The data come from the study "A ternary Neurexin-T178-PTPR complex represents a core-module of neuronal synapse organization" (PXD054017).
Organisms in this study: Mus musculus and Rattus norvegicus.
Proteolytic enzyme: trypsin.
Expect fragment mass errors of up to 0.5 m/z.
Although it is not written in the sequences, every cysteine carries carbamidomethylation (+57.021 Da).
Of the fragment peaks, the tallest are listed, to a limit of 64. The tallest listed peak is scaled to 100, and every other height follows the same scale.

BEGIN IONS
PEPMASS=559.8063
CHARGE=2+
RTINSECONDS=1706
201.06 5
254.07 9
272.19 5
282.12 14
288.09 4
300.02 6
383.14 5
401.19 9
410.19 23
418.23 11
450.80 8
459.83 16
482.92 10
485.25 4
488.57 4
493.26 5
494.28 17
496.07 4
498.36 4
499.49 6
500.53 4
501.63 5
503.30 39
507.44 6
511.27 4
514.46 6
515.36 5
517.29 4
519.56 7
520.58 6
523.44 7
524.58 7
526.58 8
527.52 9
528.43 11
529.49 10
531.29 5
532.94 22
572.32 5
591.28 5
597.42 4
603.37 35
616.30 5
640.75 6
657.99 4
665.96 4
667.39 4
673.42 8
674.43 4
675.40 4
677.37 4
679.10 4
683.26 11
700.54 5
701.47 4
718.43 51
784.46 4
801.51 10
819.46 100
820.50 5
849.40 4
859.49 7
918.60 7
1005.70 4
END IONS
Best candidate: [Acetyl]-ASVTDGKTGIK
Estimated confidence: secure
Calculated mass: 1117.5979 Da; Share of listed intensity explained: 61%; Cleavages seen: 7 of 10; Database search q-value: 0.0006; Organism: Mus musculus; Observed mass: 1117.598 Da
Labelled peaks:
- y4, 418.23
- y6, 603.37
- y7, 718.43
- y8, 819.46
- y8 2+, 410.19
- y9, 918.60
- y9 2+, 459.83
- y10, 1005.70
- y10 2+, 503.30
- b2, 201.06
- b4, 401.19
- b9, 859.49
- y5-H2O, 528.43
- y8-H2O, 801.51
- y10-H2O 2+, 494.28
- b3-H2O, 282.12
- b4-H2O, 383.14
- b7-H2O, 683.26
- b8-H2O, 784.46
- a3, 272.19
- y8 13C, 820.50